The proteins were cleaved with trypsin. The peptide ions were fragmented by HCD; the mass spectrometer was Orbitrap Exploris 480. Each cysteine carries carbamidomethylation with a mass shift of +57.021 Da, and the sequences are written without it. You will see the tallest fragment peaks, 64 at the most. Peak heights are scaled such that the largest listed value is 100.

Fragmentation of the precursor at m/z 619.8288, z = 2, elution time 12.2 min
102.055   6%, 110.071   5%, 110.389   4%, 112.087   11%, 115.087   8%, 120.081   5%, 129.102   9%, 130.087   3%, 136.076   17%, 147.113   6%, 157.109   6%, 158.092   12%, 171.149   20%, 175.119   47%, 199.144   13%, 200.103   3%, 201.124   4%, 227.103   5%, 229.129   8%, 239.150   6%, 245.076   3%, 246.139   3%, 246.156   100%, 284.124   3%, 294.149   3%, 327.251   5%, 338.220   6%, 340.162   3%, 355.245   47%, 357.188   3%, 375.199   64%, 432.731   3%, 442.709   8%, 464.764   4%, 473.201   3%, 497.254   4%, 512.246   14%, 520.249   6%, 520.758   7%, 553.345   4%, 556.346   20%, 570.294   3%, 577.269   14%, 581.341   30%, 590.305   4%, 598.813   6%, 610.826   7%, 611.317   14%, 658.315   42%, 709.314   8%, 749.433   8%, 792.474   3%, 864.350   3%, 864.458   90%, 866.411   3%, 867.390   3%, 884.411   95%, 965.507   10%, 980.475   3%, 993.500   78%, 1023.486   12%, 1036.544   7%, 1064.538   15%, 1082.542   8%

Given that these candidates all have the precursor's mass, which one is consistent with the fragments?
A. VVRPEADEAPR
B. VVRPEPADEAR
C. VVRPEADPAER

Answer B: VVRPEPADEAR. Counting the matched b and y ions gives 11 for A, 17 for B and 14 for C.

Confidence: 0.99
Explained peaks: 102.055 [Imm-E], 112.087 [Imm-R-NH3], 157.109 [y1-H2O], 158.092 [y1-NH3], 171.149 [a2], 175.119 [y1], 199.144 [b2], 227.103 [int. PE], 229.129 [y2-NH3], 245.076 [int. DE], 246.156 [y2], 284.124 [int. PAD], 327.251 [a3], 338.220 [b3-NH3], 355.245 [b3], 357.188 [y3-H2O], 375.199 [y3], 432.731 [b8²⁺], 442.709 [y8²⁺], 473.201 [y4-NH3], 497.254 [b9²⁺], 512.246 [y9-NH3²⁺], 520.758 [y9²⁺], 553.345 [a5], 570.294 [y10²⁺], 581.341 [b5], 610.826 [p-H2O²⁺], 611.317 [p-NH3²⁺], 658.315 [y6], 749.433 [b7], 864.458 [b8], 867.390 [y8-NH3], 884.411 [y8], 965.507 [a9], 993.500 [b9], 1023.486 [y9-NH3], 1036.544 [a10], 1064.538 [b10]